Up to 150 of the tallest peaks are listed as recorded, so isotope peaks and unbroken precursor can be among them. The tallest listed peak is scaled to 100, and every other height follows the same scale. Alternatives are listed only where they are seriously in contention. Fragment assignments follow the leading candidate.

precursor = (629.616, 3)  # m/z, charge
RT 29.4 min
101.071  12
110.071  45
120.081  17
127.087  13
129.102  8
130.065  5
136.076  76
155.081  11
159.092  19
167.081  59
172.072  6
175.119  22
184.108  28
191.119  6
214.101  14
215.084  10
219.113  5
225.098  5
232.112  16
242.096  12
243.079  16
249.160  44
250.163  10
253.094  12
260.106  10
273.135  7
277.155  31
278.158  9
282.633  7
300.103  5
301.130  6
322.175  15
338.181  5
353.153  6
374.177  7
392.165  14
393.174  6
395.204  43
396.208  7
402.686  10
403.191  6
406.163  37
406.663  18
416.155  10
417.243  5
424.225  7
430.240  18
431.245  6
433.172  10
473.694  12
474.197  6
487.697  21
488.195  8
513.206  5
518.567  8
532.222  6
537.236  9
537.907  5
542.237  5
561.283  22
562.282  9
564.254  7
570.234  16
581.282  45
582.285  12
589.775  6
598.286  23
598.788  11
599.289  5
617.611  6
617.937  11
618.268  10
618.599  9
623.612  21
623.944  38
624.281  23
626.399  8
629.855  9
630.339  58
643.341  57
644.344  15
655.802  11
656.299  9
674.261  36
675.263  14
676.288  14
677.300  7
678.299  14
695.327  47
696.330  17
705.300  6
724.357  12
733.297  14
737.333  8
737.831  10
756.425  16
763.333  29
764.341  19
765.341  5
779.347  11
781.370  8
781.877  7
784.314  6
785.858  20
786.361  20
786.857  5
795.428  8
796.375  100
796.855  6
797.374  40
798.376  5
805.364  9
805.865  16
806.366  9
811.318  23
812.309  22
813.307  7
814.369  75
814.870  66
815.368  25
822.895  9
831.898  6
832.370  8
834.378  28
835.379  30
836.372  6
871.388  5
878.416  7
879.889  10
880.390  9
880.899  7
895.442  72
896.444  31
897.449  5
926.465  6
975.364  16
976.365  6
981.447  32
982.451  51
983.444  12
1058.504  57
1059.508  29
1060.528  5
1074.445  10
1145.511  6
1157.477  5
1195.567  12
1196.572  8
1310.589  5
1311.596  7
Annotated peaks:
175.119 → y1 +R
338.181 → y2 +Y
395.204 → y3 +G
581.282 → y4 +W
695.327 → y5 +N
796.375 → y6 +T
895.442 → y7 +V
1058.504 → y8 +Y
1195.567 → y9 +H
598.286 → y9 2+
1310.589 → y10 +D
655.802 → y10 2+
737.333 → y11 2+ +Y
785.858 → y12 2+ +P
814.369 → y13 2+ +G
879.889 → y14 2+ +M
260.106 → b2 +QM
564.254 → y4-NH3
282.633 → y4-NH3 2+
678.299 → y5-NH3
779.347 → y6-NH3
878.416 → y7-NH3
589.775 → y9-NH3 2+
805.364 → y13-H2O 2+
242.096 → b2-H2O
243.079 → b2-NH3
300.103 → b3-NH3
674.261 → b6-H2O
811.318 → b7-H2O
812.309 → b7-NH3
406.163 → b7-H2O 2+
975.364 → b8-NH3
487.697 → b8-H2O 2+
1074.445 → b9-NH3
101.071 → a1
232.112 → a2
623.612 → parent-H2O 3+
623.944 → parent-NH3 3+
127.087 → internal GP-CO
155.081 → internal GP
225.098 → internal DH-CO
253.094 → internal DH
273.135 → internal HY-CO
301.130 → internal HY
416.155 → internal YDH
433.172 → internal GPYD
513.206 → internal PYDH
110.071 → imm. H
136.076 → imm. Y
159.092 → imm. W
396.208 → y3 M+1
406.663 → b7-H2O 2+ M+1
488.195 → b8-H2O 2+ M+1
582.285 → y4 M+1
598.788 → y9 2+ M+1
599.289 → y9 2+ M+2
624.281 → parent-NH3 3+ M+1
656.299 → y10 2+ M+1
675.263 → b6-H2O M+1
696.330 → y5 M+1
737.831 → y11 2+ M+1
786.361 → y12 2+ M+1
786.857 → y12 2+ M+2
797.374 → y6 M+1
798.376 → y6 M+2
805.865 → y13-H2O 2+ M+1
806.366 → y13-H2O 2+ M+2
813.307 → b7-NH3 M+1
814.870 → y13 2+ M+1
815.368 → y13 2+ M+2
880.390 → y14 2+ M+1
880.899 → y14 2+ M+2
896.444 → y7 M+1
897.449 → y7 M+2
976.365 → b8-NH3 M+1
1059.508 → y8 M+1
1196.572 → y9 M+1
1311.596 → y10 M+1
Top hit: QMGPYDHYVTNWGYR
Assignment confidence: very strong
Other candidates: n/a
Chemical formula: C86H115N23O24S
Monoisotopic mass: 1885.8206 Da
Explained intensity: 61%
From protein: Zinc-dependent metalloprotease (Celly_1656, F0RAS4)
Organism: Cellulophaga lytica
Observed mass: 1885.826 Da
Order not fixed by the main ion series: none

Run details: Organisms in this study: Cellulophaga lytica and Pseudosulfitobacter pseudonitzschiae. The sample: material: cells from agar colonies; medium: RMAR agar (1.2% agar). The protein sample was treated with trypsin for digestion. Fragmentation by HCD; spectra measured on Orbitrap Exploris 480.